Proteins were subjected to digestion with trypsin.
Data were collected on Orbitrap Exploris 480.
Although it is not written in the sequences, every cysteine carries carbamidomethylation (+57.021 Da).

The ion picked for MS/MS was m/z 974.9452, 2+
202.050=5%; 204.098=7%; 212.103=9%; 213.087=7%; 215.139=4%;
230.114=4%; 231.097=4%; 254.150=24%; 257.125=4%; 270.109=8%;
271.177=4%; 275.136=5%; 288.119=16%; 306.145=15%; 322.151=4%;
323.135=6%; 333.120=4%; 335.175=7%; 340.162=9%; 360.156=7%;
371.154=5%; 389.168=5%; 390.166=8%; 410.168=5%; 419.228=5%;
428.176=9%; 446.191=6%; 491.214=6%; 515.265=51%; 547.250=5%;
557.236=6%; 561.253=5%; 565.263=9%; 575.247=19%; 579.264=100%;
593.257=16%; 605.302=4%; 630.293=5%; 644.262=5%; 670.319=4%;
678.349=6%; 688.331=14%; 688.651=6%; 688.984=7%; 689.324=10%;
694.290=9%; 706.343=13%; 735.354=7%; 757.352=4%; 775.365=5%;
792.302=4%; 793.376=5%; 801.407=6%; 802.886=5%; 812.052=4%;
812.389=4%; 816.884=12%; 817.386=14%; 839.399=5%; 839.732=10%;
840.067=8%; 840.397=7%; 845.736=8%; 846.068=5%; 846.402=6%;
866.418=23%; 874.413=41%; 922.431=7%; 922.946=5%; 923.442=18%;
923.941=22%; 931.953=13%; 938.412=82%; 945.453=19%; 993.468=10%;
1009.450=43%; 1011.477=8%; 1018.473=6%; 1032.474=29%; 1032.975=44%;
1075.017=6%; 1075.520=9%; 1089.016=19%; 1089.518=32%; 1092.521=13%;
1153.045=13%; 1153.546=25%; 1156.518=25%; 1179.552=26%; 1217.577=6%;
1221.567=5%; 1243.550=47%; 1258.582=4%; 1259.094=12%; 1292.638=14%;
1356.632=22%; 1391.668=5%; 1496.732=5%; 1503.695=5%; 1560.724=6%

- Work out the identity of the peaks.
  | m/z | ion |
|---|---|
| 335.175 | y3+ +GMK |
| 579.264 | y5+ +PM(ox) |
| 694.290 | y6+ +D |
| 938.412 | y8+ +PF |
| 1009.450 | y9+ +A |
| 1156.518 | y10+ +F |
| 1243.550 | y11+ +S |
| 1356.632 | y12+ +L |
| 1503.695 | y13+ +F |
| 1560.724 | y14+ +G |
| 288.119 | b3+ +TGE |
| 389.168 | b4+ +T |
| 446.191 | b5+ +G |
| 593.257 | b6+ +F |
| 706.343 | b7+ +L |
| 793.376 | b8+ +S |
| 1011.477 | b10+ +FA |
| 515.265 | y5-CH4SO+ |
| 630.293 | y6-CH4SO+ |
| 874.413 | y8-CH4SO+ |
| 945.453 | y9-CH4SO+ |
| 1092.521 | y10-CH4SO+ |
| 1179.552 | y11-CH4SO+ |
| 1292.638 | y12-CH4SO+ |
| 1496.732 | y14-CH4SO+ |
| 270.109 | b3-H2O+ |
| 371.154 | b4-H2O+ |
| 428.176 | b5-H2O+ |
| 575.247 | b6-H2O+ |
| 688.331 | b7-H2O+ |
| 775.365 | b8-H2O+ |
| 922.431 | b9-H2O+ |
| 993.468 | b10-H2O+ |
| 565.263 | a6+ |
| 678.349 | a7+ |
| 306.145 | int TGF |
| 360.156 | int PFD |
| 419.228 | int TGFL |

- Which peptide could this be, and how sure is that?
  TGETGFLSFAPFDPM(ox)GMK (confidence 90%) or TGETGFLSFAPFDPMGM(ox)K (confidence 5%)

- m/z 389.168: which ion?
  Peak at m/z 389.168, assigned b4+: the first 4 residues (TGET), charge 1+.